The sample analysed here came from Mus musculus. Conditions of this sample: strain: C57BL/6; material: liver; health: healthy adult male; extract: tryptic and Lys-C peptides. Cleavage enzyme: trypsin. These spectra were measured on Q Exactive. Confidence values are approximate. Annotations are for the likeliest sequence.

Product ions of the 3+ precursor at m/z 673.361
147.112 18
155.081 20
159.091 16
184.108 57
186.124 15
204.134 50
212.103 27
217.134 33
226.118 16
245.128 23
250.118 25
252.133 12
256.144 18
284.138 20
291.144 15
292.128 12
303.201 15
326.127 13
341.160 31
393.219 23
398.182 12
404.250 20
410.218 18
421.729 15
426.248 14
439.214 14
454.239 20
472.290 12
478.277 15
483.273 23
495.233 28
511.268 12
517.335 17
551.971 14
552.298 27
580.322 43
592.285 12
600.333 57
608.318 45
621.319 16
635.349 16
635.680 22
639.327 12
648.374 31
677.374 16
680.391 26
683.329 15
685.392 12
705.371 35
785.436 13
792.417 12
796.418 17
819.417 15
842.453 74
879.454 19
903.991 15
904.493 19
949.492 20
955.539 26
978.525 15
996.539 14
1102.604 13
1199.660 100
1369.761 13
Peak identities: 147.112 [y1 +K], 204.134 [y2 +G], 303.201 [y3 +V], 404.250 [y4 +T], 517.335 [y5 +L], 648.374 [y6 +M], 785.436 [y7 +H], 393.219 [y7^2], 842.453 [y8 +G], 421.729 [y8^2], 955.539 [y9 +I], 478.277 [y9^2], 1102.604 [y10 +F], 1199.660 [y11 +P], 600.333 [y11^2], 1369.761 [y13 +GL], 685.392 [y13^2], 903.991 [y17^2], 635.349 [y18^3 +P], 212.103 [b2 +NP], 819.417 [b8], 186.124 [y2-H2O], 291.144 [b3-H2O], 292.128 [b3-NH3], 184.108 [a2], 155.081 [int PG], 217.134 [int PF-CO], 245.128 [int PF], 252.133 [int PPG], 256.144 [int PW-CO], 284.138 [int PW], 326.127 [int GHM], 341.160 [int GPW], 398.182 [int GPWG], 439.214 [int IGHM], 495.233 [int PGPWG], 592.285 [int PPGPWG], 608.318 [int PGPWGL], 683.329 [int PFIGHM], 159.091 [immonium W], 635.680 [y18^3 M+1], 904.493 [y17^2 M+1]
Proposed peptide: NPPGPWGLPFIGHMLTVGK
Confidence: confident
Modifications: none
Elemental formula: C96H144N24O22S
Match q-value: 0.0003
Species: Mus musculus
Order not shown by the fragments: P3-W6, G7-L8